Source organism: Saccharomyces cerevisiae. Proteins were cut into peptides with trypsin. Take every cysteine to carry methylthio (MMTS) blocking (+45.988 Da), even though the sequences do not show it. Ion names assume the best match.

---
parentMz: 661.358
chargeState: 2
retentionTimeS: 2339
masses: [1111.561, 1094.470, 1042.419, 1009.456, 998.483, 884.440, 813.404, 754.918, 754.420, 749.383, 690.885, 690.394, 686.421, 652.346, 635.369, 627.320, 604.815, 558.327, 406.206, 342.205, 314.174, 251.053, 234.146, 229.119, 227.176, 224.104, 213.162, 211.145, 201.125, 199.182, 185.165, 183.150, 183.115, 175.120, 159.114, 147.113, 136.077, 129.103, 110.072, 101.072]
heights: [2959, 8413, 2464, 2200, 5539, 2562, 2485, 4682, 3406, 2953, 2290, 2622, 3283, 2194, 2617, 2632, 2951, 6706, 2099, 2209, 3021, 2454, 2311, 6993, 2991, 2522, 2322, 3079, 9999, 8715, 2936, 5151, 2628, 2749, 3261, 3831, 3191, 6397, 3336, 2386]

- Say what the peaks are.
  y1 175.120; y5 627.320; y6 813.404; y7 884.440; y8 998.483; y9 1111.561; y10²⁺ 604.815; b2 211.145; a2 183.150; prec-H2O²⁺ 652.346; imm H 110.072

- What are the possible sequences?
  IPINAWSEVHR [fairly high]

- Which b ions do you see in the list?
  b2.

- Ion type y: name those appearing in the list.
  y1, y5, y6, y7, y8, y9 and y10.

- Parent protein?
  Uncharacterized protein YMR130W (YMR130W, Q04223), residues 7 to 17.

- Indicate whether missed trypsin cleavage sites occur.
  Zero missed sites.